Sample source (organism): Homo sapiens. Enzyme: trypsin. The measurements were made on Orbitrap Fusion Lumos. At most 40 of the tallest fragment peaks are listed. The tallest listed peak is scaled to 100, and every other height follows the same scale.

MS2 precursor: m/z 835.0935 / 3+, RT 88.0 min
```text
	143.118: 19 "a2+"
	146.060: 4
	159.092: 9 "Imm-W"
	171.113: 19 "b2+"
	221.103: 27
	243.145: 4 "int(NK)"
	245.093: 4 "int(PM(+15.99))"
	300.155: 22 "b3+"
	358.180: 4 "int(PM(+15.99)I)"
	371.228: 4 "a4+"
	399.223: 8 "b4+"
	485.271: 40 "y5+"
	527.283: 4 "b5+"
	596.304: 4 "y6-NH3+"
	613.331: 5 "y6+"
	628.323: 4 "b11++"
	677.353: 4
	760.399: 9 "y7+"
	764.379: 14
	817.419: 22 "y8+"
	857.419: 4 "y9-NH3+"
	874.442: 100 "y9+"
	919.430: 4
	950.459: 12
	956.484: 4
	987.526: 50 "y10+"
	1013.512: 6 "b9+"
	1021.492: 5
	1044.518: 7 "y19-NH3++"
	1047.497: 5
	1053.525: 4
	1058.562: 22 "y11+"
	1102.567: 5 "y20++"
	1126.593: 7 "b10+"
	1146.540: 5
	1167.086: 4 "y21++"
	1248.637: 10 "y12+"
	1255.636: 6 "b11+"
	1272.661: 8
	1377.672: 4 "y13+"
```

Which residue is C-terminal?
Lysine (K).

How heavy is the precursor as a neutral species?
2502.259 Da. Working: subtract the proton mass 1.00728 from the m/z, then multiply by 3.

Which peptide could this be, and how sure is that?
AVEVQNKPM(+15.99)IEW(+3.99)ALGGFQPSGPK
Confidence in the match: very likely, 85%

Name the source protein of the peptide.
DNA (cytosine-5)-methyltransferase 3A (DNMT3A, Q9Y6K1), residues 398 to 420.